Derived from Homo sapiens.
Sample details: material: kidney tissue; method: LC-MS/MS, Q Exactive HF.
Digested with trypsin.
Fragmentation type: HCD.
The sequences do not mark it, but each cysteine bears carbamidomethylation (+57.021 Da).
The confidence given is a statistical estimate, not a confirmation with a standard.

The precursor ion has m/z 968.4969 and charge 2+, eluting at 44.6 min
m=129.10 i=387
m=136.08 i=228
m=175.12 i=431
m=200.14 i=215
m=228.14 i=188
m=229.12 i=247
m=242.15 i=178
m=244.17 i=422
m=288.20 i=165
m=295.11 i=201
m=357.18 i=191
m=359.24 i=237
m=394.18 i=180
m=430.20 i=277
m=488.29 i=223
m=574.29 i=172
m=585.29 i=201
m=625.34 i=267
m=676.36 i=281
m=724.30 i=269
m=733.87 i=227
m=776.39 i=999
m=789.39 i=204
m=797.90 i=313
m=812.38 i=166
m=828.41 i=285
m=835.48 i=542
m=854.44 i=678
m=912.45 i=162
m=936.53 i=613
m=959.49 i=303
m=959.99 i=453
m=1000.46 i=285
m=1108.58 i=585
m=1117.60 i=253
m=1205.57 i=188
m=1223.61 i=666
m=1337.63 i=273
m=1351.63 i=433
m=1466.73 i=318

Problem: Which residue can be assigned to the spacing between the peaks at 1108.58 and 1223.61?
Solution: The gap amounts to 115.03; the matching residue is aspartate (D) at residue mass 115.03.

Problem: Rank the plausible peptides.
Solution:
1) LDIQDKDGDTPLHEALR (0.99)

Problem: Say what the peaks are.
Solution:
ion	m/z
y15²⁺	854.44
y11	1223.61
y8	936.53
y10	1108.58
y7	835.48
parent-NH3²⁺	959.99
y1	175.12
y13	1466.73
y14²⁺	797.90
parent-H2O²⁺	959.49
b7	828.41
b9	1000.46
y12²⁺	676.36
y5	625.34
b2	229.12
y3	359.24
y13²⁺	733.87
y4	488.29
b14²⁺	789.39
b5	585.29
internal DIQ	357.18
internal IQ	242.15
y2	288.20

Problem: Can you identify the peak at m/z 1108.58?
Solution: At m/z 1108.58: y10, corresponding to the last 10 residues (GDTPLHEALR), charge 1+.

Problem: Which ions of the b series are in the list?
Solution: b2, b5, b7, b9 and b14.

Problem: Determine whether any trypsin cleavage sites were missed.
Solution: 1 skipped, after K6.

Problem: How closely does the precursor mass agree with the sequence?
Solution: Theoretical m/z 968.4922; mass error +4.9 ppm.